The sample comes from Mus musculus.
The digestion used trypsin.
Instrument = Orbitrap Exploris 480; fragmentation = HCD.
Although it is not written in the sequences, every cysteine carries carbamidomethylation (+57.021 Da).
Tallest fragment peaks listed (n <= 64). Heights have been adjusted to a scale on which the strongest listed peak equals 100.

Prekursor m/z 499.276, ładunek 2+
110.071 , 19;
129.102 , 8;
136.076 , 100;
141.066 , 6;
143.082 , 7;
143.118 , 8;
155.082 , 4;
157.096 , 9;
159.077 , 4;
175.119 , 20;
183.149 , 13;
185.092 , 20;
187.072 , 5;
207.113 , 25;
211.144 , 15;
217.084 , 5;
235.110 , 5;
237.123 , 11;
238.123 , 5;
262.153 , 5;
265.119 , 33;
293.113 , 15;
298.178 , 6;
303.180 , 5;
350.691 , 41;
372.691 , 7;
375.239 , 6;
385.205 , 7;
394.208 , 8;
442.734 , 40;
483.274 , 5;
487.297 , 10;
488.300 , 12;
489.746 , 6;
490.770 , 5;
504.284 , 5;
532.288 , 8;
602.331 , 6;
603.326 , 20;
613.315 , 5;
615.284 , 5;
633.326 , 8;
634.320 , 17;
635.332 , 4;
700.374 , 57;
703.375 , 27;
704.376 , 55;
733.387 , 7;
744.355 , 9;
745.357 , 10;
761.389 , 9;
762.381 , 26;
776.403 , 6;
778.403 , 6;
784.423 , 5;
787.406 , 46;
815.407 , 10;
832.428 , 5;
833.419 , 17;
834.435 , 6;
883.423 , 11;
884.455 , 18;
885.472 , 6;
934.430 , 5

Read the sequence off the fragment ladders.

The precursor at m/z 499.276 with charge 2+ has a neutral mass of 996.537 Da.

y ions: C-terminus first, starting mass water plus a proton (19.018):
y1 175.119: +156.101 = R
y2 303.180: +128.061 = Q
y4 532.288: +229.108 = a gap that could be Q + T
y5 603.326: +71.038 = A
y6 700.374: +97.048 = P
y7 787.406: +87.032 = S
y8 884.455: +97.049 = P
Beyond the last y ion, up to the whole peptide (MH+): 113.09 = L/I

In the b series, reading runs from the N-terminus and begins at a proton (1.007):
b2 211.144: +210.137 = a gap that could be L/I + P
b3 298.178: +87.034 = S

Putting the steps together: LPSPA(229.108 Da)QR. This is not a full sequence. Read L as L or I.

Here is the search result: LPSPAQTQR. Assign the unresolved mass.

Gap 229.108 -> QT (229.106)
The whole peptide comes to 996.535 Da, against 996.537 measured.

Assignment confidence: 0.99
Annotation: 700.37: y6 | 787.41: y7 | 350.69: y6^2 | 442.73: y8^2 | 175.12: y1 | 603.33: y5 | 884.46: y8 | 211.14: b2 | 183.15: a2 | 532.29: y4 | 394.21: y7^2 | 385.21: y7-H2O^2 | 298.18: b3 | 303.18: y2